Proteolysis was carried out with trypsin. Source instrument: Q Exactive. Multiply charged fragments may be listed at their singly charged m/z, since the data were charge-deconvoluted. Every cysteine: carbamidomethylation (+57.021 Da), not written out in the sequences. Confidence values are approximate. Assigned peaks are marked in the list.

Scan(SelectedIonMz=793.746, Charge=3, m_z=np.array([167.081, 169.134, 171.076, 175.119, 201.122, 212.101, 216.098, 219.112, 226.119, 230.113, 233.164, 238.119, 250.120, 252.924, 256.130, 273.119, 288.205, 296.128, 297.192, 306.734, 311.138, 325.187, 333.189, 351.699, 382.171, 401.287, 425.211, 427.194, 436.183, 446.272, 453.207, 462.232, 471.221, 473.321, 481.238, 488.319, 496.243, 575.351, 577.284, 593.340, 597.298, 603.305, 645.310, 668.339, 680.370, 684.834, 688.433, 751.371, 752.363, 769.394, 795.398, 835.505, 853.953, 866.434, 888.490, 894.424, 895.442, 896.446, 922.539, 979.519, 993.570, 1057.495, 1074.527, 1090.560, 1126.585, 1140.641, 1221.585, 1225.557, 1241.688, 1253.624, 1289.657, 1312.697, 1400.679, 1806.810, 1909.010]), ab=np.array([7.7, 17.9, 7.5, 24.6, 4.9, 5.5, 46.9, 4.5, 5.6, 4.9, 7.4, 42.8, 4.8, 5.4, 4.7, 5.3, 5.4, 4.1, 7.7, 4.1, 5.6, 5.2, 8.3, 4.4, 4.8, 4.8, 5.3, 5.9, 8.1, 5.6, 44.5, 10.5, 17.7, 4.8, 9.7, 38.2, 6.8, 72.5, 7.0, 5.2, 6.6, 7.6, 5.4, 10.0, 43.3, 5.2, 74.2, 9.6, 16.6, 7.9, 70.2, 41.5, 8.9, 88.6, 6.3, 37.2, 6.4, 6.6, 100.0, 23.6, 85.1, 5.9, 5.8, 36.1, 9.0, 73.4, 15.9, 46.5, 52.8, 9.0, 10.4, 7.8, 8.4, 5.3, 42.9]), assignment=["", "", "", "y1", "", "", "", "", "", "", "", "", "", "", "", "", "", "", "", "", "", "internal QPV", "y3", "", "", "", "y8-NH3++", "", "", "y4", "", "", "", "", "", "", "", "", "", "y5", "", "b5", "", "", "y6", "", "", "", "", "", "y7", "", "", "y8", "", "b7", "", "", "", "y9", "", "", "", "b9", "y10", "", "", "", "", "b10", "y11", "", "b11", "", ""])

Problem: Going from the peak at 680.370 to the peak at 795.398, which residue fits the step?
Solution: They sit 115.028 apart, and that matches aspartate (D) (residue mass 115.027).

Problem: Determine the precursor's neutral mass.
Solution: It comes to 2378.216 Da, via (m/z − 1.00728) × 3.

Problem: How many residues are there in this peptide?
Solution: 20 residues long.

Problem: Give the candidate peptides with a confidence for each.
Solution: YPITQYQPVYFIADSFLSAR
Match probability: 90%
Not ruled out: none